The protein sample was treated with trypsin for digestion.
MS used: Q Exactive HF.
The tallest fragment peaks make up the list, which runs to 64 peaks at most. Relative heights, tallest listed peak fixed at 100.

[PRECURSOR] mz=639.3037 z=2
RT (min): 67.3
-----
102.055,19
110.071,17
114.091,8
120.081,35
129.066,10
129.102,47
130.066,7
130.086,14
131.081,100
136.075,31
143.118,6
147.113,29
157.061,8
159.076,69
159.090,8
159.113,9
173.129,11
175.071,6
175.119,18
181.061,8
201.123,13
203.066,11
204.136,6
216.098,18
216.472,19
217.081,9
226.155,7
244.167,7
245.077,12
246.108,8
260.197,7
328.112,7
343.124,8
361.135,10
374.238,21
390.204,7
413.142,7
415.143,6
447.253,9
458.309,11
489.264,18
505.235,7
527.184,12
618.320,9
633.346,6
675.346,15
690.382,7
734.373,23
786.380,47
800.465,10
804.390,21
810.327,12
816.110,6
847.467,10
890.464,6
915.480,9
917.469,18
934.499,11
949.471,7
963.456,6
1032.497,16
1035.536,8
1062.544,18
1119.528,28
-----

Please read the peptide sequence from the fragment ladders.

The precursor ion at m/z 639.3037 carries charge 2+, so its neutral mass is 1276.593 Da.

The y ladder begins at 19.018 (water plus a proton) and is read from the C-terminus:
y1 147.113: +128.095 = K
y2 260.197: +113.084 = L/I
y3 374.238: +114.041 = N
y4 489.264: +115.026 = D
y5 675.346: +186.082 = W
y6 804.390: +129.044 = possibly E
y7 917.469: +113.079 = L/I
y8 1032.497: +115.028 = D
y9 1119.528: +87.031 = S
What remains between the final y ion and the whole peptide (MH+)? 158.07 = a mass that would fit A + S, or G + T

b ladder from the N-terminus, baseline proton = 1.007:
b2 159.076: +158.069 = a mass that would fit A + S, or G + T
b3 246.108: +87.032 = S
b4 361.135: +115.027 = D

These steps get as far as [158.069 Da]SDL[129.044 Da]WDNLK, leaving the gaps open. L is written for L/I.

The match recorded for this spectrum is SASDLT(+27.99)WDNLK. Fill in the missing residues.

SA accounts for the 158.069 gap (calc. 158.069).
T(+27.99) accounts for the 129.044 gap (calc. 129.043).
Total: 1276.594 Da calculated, 1276.593 Da from the precursor.

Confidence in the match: probable
Annotated peaks: 131.081 = a2, 159.076 = b2, 129.102 = y1-H2O, 786.380 = y6-H2O, 147.113 = y1, 1119.528 = y9, 374.238 = y3, 804.390 = y6, 489.264 = y4, 917.469 = y7, 1032.497 = y8, 675.346 = y5, 130.086 = y1-NH3, 203.066 = SD internal, 361.135 = b4, 343.124 = b4-H2O, 246.108 = b3, 159.090 = immonium W, 260.197 = y2, 175.071 = SD-CO internal